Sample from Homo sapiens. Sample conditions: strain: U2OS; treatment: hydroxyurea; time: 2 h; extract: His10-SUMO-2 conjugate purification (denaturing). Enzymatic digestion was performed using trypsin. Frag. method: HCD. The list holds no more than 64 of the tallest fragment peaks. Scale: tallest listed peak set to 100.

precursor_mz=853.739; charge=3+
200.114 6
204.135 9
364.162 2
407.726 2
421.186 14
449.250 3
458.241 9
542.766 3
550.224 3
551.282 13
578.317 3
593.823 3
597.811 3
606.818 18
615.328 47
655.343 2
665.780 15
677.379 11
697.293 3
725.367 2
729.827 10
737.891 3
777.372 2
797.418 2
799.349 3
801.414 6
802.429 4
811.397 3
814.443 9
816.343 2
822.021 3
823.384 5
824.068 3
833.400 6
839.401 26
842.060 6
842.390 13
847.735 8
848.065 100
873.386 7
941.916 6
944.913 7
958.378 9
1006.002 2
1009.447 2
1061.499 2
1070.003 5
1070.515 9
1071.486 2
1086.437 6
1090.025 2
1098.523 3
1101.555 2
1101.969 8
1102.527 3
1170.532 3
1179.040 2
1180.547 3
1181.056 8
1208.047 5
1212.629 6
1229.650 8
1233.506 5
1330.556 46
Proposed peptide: (carb)-RHQLVHTGEKPFQC(cam)TFEGC(cam)GK
How sure: very high, 99%
Modifications: carbamylation on the N-terminus, carbamidomethylation on C14 and carbamidomethylation on C19 | Chemical formula: C109H167N35O33S2 | Monoisotopic mass: 2558.1907 Da | Neutral mass: 2558.195 Da | Order not fixed by the main ion series: H2-L4, T7-E9, C14-T15, G20-K21
Annotation: b1 (200.114), y2 (204.135), y3 (364.162), b6^2+ (407.726), y4 (421.186), b7-H2O^2+ (449.250), b9-NH3^2+ (542.766), y5 (550.224), b9^2+ (551.282), b4 (578.317), b10-NH3^2+ (606.818), b10^2+ (615.328), b11-NH3^2+ (655.343), y11^2+ (665.780), b5 (677.379), y6 (697.293), y12^2+ (729.827), b6-NH3 (797.418), b13^2+ (801.414), b6 (814.443), parent-H2O^3+ (847.735), parent-NH3^3+ (848.065), y15^2+ (873.386), y16^2+ (941.916), y8 (958.378), b17-NH3^2+ (1061.499), b17^2+ (1070.003), y9 (1086.437), b18-NH3^2+ (1090.025), b18^2+ (1098.523), b9 (1101.555), y20^2+ (1180.547), b10-NH3 (1212.629), b10 (1229.650), y10 (1233.506), y11 (1330.556)